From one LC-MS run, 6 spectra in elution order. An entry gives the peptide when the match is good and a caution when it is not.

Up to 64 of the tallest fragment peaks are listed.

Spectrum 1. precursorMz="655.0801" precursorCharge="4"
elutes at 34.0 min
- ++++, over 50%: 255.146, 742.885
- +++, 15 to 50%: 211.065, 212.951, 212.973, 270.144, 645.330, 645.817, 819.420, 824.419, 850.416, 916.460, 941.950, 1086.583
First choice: IRDM(ox)IAEASQPATEPSKEDAALQK isolated at M+2 [60%]
Precursor neutral mass: 2616.291 Da (M+2 peak)
Fragment annotation:
270.144,PAT internal
645.330,b5+
742.885,y14++
850.416,y16++
916.460,b8+
941.950,y18-NH3++
1086.583,y10+

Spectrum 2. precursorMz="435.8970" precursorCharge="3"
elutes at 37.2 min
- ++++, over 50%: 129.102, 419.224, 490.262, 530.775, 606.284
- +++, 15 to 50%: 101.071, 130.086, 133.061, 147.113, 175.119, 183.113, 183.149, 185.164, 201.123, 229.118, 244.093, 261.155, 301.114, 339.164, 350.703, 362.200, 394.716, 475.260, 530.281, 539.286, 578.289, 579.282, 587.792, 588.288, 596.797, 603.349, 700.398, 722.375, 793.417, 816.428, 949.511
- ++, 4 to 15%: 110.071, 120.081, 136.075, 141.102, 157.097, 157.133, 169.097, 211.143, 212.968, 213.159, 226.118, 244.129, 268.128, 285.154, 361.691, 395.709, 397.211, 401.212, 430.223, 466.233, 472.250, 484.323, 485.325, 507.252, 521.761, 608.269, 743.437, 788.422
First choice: unknown
Precursor neutral mass: 1304.669 Da

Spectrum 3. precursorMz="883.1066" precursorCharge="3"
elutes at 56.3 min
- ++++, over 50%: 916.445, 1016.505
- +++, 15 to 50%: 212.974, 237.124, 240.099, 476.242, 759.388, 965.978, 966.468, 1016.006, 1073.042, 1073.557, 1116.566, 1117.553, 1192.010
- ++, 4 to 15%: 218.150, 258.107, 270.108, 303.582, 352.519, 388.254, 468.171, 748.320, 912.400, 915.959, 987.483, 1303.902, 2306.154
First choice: GTEQSITVAQDEGIRPN(deam)TTMEGLAK [85%]
Error: +6.5 ppm | Species: Bos taurus | Precursor neutral mass: 2646.298 Da
Fragment annotation:
218.150,y2+
240.099,EQ-H2O internal
258.107,EQ internal
270.108,b3-H2O+
388.254,y4+
759.388,y14++
916.445,y17++
965.978,y18++
1016.505,y19++
1073.042,y20++
1116.566,y21++

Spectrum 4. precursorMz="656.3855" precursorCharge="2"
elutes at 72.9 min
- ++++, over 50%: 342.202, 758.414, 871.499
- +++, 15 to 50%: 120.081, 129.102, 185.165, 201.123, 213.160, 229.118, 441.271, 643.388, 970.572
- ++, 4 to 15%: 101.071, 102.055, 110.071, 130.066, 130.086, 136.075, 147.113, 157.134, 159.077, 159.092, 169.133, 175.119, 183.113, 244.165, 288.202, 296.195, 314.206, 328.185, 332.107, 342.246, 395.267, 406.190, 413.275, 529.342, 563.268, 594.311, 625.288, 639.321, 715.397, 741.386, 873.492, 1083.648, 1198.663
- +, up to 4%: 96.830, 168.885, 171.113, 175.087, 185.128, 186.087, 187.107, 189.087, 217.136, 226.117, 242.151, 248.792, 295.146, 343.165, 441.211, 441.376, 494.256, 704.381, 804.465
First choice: IDIVIN(deam)NAGILR [98%]
Error: +0.5 ppm | Precursor neutral mass: 1310.756 Da
Fragment annotation:
171.113,GI internal
175.119,y1+
185.165,IV-CO internal
186.087,NA internal
201.123,a2+
213.160,IV internal
229.118,b2+
242.151,AGI internal
288.202,y2+
314.206,a3+
328.185,DIV internal
342.202,b3+
413.275,a4+
441.271,b4+
529.342,y5+
643.388,y6+
741.386,y7-NH3+
758.414,y7+
871.499,y8+
970.572,y9+
1083.648,y10+

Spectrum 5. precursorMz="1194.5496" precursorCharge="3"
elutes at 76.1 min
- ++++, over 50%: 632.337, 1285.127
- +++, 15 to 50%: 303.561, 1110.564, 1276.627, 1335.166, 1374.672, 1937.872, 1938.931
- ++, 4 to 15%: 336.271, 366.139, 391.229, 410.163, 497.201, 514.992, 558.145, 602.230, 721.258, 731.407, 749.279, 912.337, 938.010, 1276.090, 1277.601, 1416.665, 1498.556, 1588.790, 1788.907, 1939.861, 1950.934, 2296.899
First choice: DGSC(pam)SVEYVPYEAGTYSLNVTYGGHQVPGSPFK isolated at M+2 [85%]
Precursor neutral mass: 3580.627 Da (M+2 peak)
Fragment annotation:
391.229,y3+
602.230,b6-H2O+
632.337,y6+
731.407,y7+
749.279,b7+
912.337,b8+
1110.564,y11+
1285.127,y24++
1374.672,y13+
1950.934,y18+

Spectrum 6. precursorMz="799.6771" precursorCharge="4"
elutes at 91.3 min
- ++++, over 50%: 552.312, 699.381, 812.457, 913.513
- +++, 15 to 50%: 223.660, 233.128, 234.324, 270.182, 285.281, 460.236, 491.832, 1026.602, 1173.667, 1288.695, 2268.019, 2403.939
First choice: GVIPSTLGFALADTVFSTQDFLTLFYTLR isolated at M+2 [90%]
Species: Bos taurus | Precursor neutral mass: 3194.679 Da (M+2 peak)
Fragment annotation:
270.182,b3+
552.312,y4+
699.381,y5+
812.457,y6+
913.513,y7+
1026.602,y8+
1173.667,y9+
1288.695,y10+

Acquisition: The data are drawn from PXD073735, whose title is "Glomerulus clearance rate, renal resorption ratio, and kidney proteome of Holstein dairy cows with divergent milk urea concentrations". The sample comes from Bos taurus. Sample details: strain: German Holstein; material: kidney cortex and medulla; medium: total mixed ration, 15% crude protein. Digestion enzyme: trypsin. These spectra were measured on Q Exactive HF.